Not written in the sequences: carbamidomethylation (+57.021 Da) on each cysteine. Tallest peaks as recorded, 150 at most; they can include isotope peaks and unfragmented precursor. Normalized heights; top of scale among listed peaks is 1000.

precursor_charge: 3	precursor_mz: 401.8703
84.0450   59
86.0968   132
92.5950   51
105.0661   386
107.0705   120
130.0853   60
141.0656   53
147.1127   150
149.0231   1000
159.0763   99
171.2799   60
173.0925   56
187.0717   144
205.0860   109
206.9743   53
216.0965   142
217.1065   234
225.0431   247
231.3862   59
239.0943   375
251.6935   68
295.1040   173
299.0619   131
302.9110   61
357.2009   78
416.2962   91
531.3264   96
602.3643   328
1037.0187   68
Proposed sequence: SQADAEADRLK 0.99
Modifications: none
Formula: C48H82N16O20
Share of listed intensity explained: 24%
Bond coverage: 5 of 10
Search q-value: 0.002
Observed mass: 1202.589 Da
Order not fixed by the main ion series: S1-Q2, A3-E6, R9-L10
Marked peaks: 84.0450 (immonium E-H2O), 86.0968 (immonium L/I), 130.0853 (y1-NH3), 147.1127 (y1), 216.0965 (b2), 357.2009 (y6-H2O²⁺), 416.2962 (y3), 531.3264 (y4), 602.3643 (y5)

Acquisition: Digest: trypsin.